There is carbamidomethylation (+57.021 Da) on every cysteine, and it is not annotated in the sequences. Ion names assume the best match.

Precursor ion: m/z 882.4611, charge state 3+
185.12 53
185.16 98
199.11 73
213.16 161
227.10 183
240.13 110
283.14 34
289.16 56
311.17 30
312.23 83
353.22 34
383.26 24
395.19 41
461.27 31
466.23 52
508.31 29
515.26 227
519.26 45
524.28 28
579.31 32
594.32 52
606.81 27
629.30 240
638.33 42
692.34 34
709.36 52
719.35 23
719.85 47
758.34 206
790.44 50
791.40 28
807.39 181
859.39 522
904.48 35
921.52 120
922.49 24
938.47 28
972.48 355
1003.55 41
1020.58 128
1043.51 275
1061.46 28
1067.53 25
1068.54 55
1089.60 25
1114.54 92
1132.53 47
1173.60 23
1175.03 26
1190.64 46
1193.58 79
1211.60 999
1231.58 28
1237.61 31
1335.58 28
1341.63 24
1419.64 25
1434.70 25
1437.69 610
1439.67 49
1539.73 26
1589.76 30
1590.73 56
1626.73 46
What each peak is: y2 at 289.16; y4 at 515.26; y5 at 629.30; y6 at 758.34; y7 at 859.39; y8 at 972.48; y9 at 1043.51; y10 at 1114.54; y11 at 1211.60; y13 at 1437.69; y13^2 at 719.35; b2 at 213.16; b3 at 312.23; b4 at 383.26; b10 at 921.52; b11 at 1020.58; y11-18 at 1193.58; b7-17 at 594.32; b10-17 at 904.48; b12-18 at 1089.60; a2 at 185.16; int(TP) at 199.11; int(PE) at 227.10; int(PAA) at 240.13; int(PVN) at 311.17; int(PAAL) at 353.22; int(PEPA) at 395.19; int(PEPAA) at 466.23; int(PEPAAL) at 579.31
Peptide matches:
1. VLVANGGPVNVSTPEPAALTENPENR: high
Calculated monoisotopic mass: 2644.3457 Da
Bond coverage: 15 of 25
Measured neutral mass: 2644.361 Da
Residues whose order the peaks leave open: V1-L2, N5-N10, S12-T13, P14-E15, P23-E24, N25-R26

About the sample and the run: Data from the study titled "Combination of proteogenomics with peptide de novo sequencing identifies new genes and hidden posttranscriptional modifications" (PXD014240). This one is from Sordaria macrospora. Proteolytic enzyme: trypsin.